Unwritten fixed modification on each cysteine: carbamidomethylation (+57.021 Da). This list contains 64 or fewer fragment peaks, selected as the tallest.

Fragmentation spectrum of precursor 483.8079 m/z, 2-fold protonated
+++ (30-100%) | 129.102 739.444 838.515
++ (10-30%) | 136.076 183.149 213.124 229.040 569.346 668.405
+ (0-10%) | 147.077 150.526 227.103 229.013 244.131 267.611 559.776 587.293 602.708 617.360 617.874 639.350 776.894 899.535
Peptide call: KVAVVRTPP, 0.98
Mods: none
Elemental formula: C44H79N13O11
Mass error: -1.0 ppm
Explained intensity: 37%
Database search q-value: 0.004
Taxon: Homo sapiens
Neutral mass: 965.601 Da
Residues the ladder does not order: V5-T7
Fragment annotation:
y2 213.124
y5 569.346
y6 668.405
y7 739.444
y8 838.515

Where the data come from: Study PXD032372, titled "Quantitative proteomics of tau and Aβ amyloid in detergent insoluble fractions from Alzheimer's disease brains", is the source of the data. Sample organism: Homo sapiens. Experimental condition: material: frontal cortex; clinical group: Alzheimer's disease. Protease: Lys-N. For these measurements the instrument was Orbitrap Eclipse and fragmentation was done by HCD.